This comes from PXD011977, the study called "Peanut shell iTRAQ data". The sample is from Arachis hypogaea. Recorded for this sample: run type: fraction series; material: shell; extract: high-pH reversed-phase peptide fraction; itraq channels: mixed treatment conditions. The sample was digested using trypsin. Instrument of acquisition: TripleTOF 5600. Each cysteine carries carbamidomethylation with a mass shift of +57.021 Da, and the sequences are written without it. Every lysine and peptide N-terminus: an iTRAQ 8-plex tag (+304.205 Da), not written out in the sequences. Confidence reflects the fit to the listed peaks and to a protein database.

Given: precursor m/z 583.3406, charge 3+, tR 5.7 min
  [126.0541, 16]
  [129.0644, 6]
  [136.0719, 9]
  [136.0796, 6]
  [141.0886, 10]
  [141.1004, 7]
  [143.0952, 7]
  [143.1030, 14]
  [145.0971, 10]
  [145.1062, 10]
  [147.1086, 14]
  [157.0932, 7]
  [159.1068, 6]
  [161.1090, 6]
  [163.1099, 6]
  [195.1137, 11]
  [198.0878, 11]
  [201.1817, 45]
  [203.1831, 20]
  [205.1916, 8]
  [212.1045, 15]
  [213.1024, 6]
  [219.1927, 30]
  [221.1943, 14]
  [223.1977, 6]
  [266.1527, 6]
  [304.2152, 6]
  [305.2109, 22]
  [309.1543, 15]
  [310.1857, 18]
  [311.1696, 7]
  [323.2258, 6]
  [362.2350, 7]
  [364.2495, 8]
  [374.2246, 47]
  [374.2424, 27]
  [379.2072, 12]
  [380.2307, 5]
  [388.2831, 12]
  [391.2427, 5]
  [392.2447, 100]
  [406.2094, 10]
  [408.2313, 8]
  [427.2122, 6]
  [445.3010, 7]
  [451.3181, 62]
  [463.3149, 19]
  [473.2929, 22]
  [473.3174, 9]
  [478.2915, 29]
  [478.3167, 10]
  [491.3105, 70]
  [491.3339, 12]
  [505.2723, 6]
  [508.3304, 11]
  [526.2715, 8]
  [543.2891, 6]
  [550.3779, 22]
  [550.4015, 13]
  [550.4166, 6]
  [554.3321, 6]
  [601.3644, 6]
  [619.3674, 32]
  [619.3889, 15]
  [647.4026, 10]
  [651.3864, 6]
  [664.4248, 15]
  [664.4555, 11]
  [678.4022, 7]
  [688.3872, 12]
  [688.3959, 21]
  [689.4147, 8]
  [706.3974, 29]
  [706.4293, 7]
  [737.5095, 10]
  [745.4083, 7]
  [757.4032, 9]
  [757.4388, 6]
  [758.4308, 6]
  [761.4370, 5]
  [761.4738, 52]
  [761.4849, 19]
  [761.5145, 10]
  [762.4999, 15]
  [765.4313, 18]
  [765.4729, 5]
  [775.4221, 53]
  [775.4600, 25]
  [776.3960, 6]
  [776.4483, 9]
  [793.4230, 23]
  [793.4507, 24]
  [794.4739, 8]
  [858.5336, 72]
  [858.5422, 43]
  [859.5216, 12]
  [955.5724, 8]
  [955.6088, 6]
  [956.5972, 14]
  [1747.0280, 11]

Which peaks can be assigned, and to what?
intact tag at 305.2109, internal-PPN at 309.1543, internal-PNV at 311.1696, a(1) at 364.2495, b(1) at 392.2447, y(1) at 451.3181, a(2) at 463.3149, b(2)-H2O at 473.2929, y(6) 2+ at 478.2915, b(2) at 491.3105, internal-PPPNV at 505.2723, y(2) at 550.3779, b(3)-H2O at 601.3644, b(3) at 619.3674, y(3)-NH3 at 647.4026, y(3) at 664.4248, a(4) at 678.4022, b(4)-H2O at 688.3959, b(4) at 706.3974, y(4) at 761.4849, a(5) at 765.4313, b(5)-H2O at 775.4221, b(5)-NH3 at 776.3960, b(5) at 793.4230, y(5) at 858.5336, y(6) at 955.5724

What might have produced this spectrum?
SVQSSPPPNVK
Posterior probability: 0.99

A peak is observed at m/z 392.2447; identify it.
m/z 392.2447: b(1), the first residue (S), charge 1+.

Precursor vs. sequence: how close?
The deviation from the calculated m/z of 583.3436 is -5.1 ppm.